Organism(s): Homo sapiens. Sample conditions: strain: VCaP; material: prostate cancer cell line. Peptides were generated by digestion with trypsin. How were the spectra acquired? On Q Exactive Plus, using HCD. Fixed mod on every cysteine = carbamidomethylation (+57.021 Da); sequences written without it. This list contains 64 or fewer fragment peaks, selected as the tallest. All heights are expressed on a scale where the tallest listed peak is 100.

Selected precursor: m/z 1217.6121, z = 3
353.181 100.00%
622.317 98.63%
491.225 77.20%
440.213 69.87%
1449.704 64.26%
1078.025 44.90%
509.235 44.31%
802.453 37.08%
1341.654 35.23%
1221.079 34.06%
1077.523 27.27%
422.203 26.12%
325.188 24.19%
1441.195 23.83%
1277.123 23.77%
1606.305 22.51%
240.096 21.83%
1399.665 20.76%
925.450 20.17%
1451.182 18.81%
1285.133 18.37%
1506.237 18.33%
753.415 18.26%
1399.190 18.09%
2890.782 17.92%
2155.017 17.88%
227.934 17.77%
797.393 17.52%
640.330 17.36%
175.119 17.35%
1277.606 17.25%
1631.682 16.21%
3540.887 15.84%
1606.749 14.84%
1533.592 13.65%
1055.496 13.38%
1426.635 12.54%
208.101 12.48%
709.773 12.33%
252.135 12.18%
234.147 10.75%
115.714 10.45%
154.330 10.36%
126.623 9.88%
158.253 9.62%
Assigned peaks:
y1: 175.119
y8: 797.393
y9: 925.450
y20²⁺: 1077.523
y24²⁺: 1285.133
y25²⁺: 1341.654
y26²⁺: 1399.190
y27²⁺: 1449.704
y28²⁺: 1506.237
b2: 240.096
b3: 353.181
b4: 440.213
b6: 640.330
b7: 753.415
b30²⁺: 1606.305
y27-NH3²⁺: 1441.195
b4-H2O: 422.203
b5-H2O: 509.235
b6-H2O: 622.317
a3: 325.188
y20²⁺ M+1: 1078.025
Top hit: (pyro)-QQLSSLITDLQSSISNLSQAKEELEQASQAHGAR
Conf.: 90%
Error: -1.1 ppm
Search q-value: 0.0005
Order taken from the database: Q1-Q2, S5-L6, Q11-I14, S15-E25, A27-A30, H31-A33